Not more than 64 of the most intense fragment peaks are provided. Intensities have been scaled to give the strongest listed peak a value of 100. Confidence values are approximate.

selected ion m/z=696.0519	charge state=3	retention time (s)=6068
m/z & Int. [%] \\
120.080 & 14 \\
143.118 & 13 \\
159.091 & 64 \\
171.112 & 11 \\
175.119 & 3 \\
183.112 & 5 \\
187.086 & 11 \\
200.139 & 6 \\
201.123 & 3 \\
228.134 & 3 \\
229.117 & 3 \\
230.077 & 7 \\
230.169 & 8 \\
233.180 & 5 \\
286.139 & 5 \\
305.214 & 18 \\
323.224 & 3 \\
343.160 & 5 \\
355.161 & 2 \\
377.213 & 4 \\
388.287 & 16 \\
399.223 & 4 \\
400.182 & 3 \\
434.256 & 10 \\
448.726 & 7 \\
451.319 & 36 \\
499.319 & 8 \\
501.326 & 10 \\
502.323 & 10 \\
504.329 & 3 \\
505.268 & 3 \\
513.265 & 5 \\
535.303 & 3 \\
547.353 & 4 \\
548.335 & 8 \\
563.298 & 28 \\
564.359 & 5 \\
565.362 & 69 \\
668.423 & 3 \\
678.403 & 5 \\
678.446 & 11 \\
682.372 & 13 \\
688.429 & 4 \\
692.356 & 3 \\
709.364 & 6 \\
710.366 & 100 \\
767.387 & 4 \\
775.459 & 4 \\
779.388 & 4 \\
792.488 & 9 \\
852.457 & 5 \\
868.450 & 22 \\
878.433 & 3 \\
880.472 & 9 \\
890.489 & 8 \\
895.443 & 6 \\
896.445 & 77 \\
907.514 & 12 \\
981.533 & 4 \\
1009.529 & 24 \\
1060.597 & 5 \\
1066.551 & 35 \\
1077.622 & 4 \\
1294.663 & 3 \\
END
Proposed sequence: (+304.21)-EEFWLGLDNLNK(+304.21)
Reliability: 0.99
Alternative assignments: none found
Modified residues: a TMTpro tag on the N-terminus and a TMTpro tag on K12 | Bonds covered: 11 of 11 | Protein: Tenascin (TNC, P24821) | Location: 2052-2063 | Order not shown by the fragments: none
Peak labels: 120.080 imm(F), 143.118 internal-LG-CO, 159.091 imm(W), 171.112 internal-LG, 200.139 internal-NL-CO, 201.123 internal-LD-CO, 228.134 internal-NL, 229.117 internal-LD, 230.077 internal-DN, 286.139 internal-GLD, 305.214 intact tag, 343.160 internal-LDN, 399.223 internal-LGLD, 400.182 internal-GLDN, 434.256 b_1+, 451.319 y_1+, 535.303 a_2+, 547.353 y_2-H2O+, 548.335 y_2-NH3+, 563.298 b_2+, 565.362 y_2+, 678.446 y_3+, 682.372 a_3+, 692.356 b_3-H2O+, 710.366 b_3+, 775.459 y_4-NH3+, 792.488 y_4+, 868.450 a_4+, 878.433 b_4-H2O+, 890.489 y_5-NH3+, 896.445 b_4+, 907.514 y_5+, 981.533 a_5+, 1009.529 b_5+, 1060.597 y_7-NH3+, 1066.551 b_6+, 1077.622 y_7+, 1294.663 b_8+

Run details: The sample analysed here came from Homo sapiens. The proteins had been digested by trypsin. Tandem mass spectra were obtained on Orbitrap Exploris 480 by means of HCD fragmentation.